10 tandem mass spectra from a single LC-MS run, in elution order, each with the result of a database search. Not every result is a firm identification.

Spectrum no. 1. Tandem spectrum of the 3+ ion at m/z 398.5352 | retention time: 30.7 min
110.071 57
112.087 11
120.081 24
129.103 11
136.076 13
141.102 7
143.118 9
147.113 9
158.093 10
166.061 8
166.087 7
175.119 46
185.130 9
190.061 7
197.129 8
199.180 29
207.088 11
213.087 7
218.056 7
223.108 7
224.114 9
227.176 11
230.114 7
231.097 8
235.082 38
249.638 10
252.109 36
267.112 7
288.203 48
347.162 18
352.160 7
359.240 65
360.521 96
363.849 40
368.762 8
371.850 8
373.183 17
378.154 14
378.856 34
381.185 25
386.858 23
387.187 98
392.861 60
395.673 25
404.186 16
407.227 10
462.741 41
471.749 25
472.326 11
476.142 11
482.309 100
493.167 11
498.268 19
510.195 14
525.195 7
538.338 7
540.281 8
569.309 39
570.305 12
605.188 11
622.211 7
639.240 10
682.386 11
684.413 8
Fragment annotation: 175.12 = y(1), 288.20 = y(2), 407.23 = y(7)^2+, 471.75 = y(8)^2+, 540.28 = y(9)^2+, 360.52 = y(9)^3+, 252.11 = b(2), 510.20 = b(4), 639.24 = b(5), 158.09 = y(1)-NH3, 538.34 = y(5)-NH3, 462.74 = y(8)-H2O^2+, 235.08 = b(2)-NH3, 493.17 = b(4)-NH3, 622.21 = b(5)-NH3, 224.11 = a(2), 392.86 = prec-NH3^3+, 525.20 = int HEEE, 110.07 = imm H, 112.09 = imm R-NH3
Match: NHEEEVS[Dehydrated]VLR (highly likely)
Mods: dehydration on S7; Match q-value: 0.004; Measured neutral mass: 1192.584 Da; Order taken from the database: V6-V8

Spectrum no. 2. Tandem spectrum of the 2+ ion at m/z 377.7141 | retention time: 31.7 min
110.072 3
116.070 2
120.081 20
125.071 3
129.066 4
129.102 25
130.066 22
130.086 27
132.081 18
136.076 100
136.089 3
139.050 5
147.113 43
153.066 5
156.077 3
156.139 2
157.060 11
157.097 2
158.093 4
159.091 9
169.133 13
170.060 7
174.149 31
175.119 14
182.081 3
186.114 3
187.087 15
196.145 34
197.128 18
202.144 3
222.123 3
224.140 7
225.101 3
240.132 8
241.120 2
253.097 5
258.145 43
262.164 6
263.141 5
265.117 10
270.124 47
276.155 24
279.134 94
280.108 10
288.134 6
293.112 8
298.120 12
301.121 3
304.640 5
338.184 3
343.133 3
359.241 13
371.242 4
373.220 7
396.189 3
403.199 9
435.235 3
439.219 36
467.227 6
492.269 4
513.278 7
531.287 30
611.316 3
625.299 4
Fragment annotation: 175.12 = y(1), 359.24 = y(3), 513.28 = y(5), 396.19 = b(4), 467.23 = b(5), 158.09 = y(1)-NH3, 224.14 = b(2)-H2O
Match: QIGD[Dehydrated]ALR (less likely)
Measured neutral mass: 753.414 Da

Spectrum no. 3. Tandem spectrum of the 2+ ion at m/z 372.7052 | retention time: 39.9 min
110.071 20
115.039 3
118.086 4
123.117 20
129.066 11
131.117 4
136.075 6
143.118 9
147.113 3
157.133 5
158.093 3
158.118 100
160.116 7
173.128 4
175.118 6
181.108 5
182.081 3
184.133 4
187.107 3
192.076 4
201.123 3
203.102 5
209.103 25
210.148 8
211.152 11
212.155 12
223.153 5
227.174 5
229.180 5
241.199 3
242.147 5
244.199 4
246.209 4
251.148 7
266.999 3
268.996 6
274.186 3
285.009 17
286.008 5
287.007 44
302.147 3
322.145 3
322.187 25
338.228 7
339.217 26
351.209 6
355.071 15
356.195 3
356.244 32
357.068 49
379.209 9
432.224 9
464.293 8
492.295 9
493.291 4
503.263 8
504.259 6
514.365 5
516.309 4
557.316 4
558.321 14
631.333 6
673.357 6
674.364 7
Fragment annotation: 182.08 = y(1), 432.22 = y(3), 503.26 = y(4), 673.36 = y(6), 129.07 = b(2), 242.15 = b(3), 110.07 = imm H, 136.08 = imm Y
Match: AGIAHLY (about even)
Measured neutral mass: 743.396 Da

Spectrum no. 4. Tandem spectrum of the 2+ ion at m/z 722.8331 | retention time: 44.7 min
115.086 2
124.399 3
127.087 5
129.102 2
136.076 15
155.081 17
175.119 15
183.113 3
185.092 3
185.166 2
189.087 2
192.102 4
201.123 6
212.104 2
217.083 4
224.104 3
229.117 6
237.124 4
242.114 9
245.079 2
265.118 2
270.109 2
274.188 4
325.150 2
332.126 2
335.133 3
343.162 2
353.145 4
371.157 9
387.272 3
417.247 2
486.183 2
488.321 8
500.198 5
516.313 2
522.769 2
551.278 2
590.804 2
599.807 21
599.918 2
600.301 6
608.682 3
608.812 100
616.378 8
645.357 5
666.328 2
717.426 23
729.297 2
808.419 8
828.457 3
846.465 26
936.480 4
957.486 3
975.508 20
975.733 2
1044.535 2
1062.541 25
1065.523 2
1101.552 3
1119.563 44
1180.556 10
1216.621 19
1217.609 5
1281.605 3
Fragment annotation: 175.12 = y(1), 417.25 = y(3), 516.31 = y(4), 645.36 = y(5), 808.42 = y(6), 936.48 = y(7), 1065.52 = y(8), 1180.56 = y(9), 1281.61 = y(10), 265.12 = b(2), 237.12 = a(2), 136.08 = imm Y
Match: YTDEQYEVIER (highly likely)
Mods: none; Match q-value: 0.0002; Measured neutral mass: 1443.652 Da; Specificity: one end was not made by the enzyme; Order taken from the database: I9-E10

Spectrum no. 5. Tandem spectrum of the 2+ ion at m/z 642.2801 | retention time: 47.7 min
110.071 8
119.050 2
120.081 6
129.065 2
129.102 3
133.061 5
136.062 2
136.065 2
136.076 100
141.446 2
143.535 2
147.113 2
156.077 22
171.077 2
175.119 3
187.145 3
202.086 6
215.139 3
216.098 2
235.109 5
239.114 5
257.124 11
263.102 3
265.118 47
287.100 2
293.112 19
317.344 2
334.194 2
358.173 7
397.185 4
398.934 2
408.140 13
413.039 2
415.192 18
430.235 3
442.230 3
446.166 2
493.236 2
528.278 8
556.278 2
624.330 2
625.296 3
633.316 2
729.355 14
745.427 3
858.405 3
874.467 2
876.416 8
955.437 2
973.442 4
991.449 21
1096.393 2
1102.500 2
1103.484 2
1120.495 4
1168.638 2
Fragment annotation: 156.08 = y(1), 257.12 = y(2), 358.17 = y(3), 415.19 = y(4), 528.28 = y(5), 729.36 = y(7), 876.42 = y(8), 991.45 = y(9), 1120.50 = y(10), 293.11 = b(2), 408.14 = b(3), 239.11 = y(2)-H2O, 397.19 = y(4)-H2O, 625.30 = y(6)-NH3, 858.41 = y(8)-H2O, 973.44 = y(9)-H2O, 265.12 = a(2), 235.11 = int FS, 263.10 = int DF, 110.07 = imm H, 120.08 = imm F, 136.08 = imm Y
Match: YEDFSNLGTTH (almost certain)
Mods: none; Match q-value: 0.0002; Measured neutral mass: 1282.546 Da; Specificity: one end was not made by the enzyme; Order taken from the database: S5-N6

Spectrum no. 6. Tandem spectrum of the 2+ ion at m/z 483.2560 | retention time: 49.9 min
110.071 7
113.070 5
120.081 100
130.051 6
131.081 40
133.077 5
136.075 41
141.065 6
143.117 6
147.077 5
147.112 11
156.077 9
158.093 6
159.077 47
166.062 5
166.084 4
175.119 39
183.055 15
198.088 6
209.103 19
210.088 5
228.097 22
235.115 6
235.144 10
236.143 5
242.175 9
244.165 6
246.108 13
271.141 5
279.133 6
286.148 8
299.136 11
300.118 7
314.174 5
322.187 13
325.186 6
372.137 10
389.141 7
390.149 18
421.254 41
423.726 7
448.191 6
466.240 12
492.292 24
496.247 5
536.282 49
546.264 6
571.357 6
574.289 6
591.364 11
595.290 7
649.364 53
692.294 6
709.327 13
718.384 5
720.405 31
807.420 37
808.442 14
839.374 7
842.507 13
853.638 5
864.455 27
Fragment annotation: 175.12 = y(1), 421.25 = y(3), 536.28 = y(4), 649.36 = y(5), 325.19 = y(5)^2+, 720.41 = y(6), 864.46 = y(8), 159.08 = b(2), 246.11 = b(3), 158.09 = y(1)-NH3, 423.73 = y(8)-H2O^2+, 141.07 = b(2)-H2O, 228.10 = b(3)-H2O, 299.14 = b(4)-H2O, 131.08 = a(2), 120.08 = imm F
Match: TGSALDFVR (almost certain)
Mods: none; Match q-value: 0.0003; Measured neutral mass: 964.497 Da; Specificity: one end was not made by the enzyme; Order taken from the database: F7-V8

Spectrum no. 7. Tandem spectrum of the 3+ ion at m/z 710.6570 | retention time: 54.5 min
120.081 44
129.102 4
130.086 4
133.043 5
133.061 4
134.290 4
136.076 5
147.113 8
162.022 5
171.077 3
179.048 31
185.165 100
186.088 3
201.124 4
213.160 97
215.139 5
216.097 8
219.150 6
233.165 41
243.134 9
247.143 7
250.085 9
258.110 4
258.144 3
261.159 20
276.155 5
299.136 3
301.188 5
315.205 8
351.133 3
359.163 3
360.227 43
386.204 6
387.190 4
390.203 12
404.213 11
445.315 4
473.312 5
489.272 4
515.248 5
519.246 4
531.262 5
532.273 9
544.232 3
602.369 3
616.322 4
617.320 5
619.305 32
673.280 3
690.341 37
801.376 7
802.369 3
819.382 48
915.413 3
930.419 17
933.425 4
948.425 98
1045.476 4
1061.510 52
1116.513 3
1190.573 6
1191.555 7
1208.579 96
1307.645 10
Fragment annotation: 179.05 = y(1), 250.09 = y(2), 351.13 = y(3), 186.09 = b(2), 1045.48 = b(11), 1116.51 = b(12), 120.08 = imm F, 133.04 = imm C(cam), 136.08 = imm Y
Match: GQYVHTGSSGAASTQSLFTAC[Carbamidomethyl] (more likely than not)
Measured neutral mass: 2128.949 Da

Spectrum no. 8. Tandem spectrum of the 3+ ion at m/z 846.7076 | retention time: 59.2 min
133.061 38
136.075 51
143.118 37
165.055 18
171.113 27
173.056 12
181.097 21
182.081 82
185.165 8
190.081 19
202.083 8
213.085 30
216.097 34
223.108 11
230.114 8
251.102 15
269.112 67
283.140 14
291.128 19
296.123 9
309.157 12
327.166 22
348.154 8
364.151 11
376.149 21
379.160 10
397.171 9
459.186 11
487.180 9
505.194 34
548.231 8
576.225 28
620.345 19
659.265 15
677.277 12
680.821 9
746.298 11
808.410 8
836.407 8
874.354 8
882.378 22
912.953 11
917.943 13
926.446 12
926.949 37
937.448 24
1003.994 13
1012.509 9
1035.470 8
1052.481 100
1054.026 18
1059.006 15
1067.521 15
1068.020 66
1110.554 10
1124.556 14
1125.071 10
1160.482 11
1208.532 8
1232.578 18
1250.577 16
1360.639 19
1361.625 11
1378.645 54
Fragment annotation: 182.08 = y(1), 269.11 = y(2), 397.17 = y(3), 1160.48 = y(10), 171.11 = b(2), 620.35 = b(6), 808.41 = b(8), 937.45 = b(9), 1052.48 = b(10), 1250.58 = b(12), 1378.65 = b(13), 251.10 = y(2)-H2O, 379.16 = y(3)-H2O, 1035.47 = b(10)-NH3, 1232.58 = b(12)-H2O, 1360.64 = b(13)-H2O, 1361.63 = b(13)-NH3, 680.82 = b(13)-H2O^2+, 143.12 = a(2), 213.09 = int DP, 216.10 = int SQ, 230.11 = int TQ, 309.16 = int PTQ-H2O, 327.17 = int PTQ, 364.15 = int YEA, 376.15 = int PDY, 505.19 = int PDYE, 576.23 = int PDYEA, 677.28 = int PDYEAT, 136.08 = imm Y
Match: AVAQLHGMEDPTQPDYEATSQSY (highly likely)
Mods: none; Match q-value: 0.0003; Measured neutral mass: 2537.101 Da; Specificity: one end was not made by the enzyme; Order taken from the database: A1-V2, A3-H6, G7-M8, P11-T12, P14-S20

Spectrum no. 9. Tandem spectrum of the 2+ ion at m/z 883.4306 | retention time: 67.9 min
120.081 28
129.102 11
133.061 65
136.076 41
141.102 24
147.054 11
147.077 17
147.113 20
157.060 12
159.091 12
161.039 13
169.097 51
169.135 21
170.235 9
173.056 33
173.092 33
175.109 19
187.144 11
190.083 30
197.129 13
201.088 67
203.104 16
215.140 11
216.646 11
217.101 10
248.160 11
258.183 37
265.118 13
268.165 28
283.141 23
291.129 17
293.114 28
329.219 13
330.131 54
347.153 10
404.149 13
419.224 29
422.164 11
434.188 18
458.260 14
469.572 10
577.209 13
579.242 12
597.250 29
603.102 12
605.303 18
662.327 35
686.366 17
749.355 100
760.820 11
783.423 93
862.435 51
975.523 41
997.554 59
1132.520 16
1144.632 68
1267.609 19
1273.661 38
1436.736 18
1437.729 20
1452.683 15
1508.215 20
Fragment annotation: none
Match: unassigned
Measured neutral mass: 1764.847 Da

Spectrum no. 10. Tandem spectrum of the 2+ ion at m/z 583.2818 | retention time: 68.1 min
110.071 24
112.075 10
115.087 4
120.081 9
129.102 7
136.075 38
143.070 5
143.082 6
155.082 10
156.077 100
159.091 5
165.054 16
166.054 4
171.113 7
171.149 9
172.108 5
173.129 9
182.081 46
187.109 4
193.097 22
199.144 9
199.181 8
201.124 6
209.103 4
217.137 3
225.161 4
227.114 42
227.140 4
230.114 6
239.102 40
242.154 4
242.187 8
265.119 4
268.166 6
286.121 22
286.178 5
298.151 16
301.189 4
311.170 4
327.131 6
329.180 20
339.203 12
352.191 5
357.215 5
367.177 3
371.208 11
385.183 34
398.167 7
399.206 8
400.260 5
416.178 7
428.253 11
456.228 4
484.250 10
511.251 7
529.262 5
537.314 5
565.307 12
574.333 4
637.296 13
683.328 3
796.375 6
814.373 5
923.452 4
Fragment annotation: 182.08 = y(1), 239.10 = y(2), 352.19 = y(3), 637.30 = y(6), 143.08 = b(2), 529.26 = b(6), 683.33 = b(8), 814.37 = b(9), 511.25 = b(6)-H2O, 796.38 = b(9)-H2O, 115.09 = a(2), 286.12 = int PGM, 399.21 = int PGMI, 456.23 = int PGMIG, 136.08 = imm Y
Match: AALDGTPGMIGY (almost certain)
Mods: none; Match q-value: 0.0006; Measured neutral mass: 1164.549 Da; Specificity: one end was not made by the enzyme; Order taken from the database: L3-T6, P7-G8

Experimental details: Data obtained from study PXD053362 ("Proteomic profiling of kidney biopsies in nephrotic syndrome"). Species: Homo sapiens. The sample: material: laser-microdissected kidney biopsy tissue (FFPE); clinical group: idiopathic nephrotic syndrome. The enzyme used for digestion was trypsin. These are HCD spectra acquired on Orbitrap Exploris 480.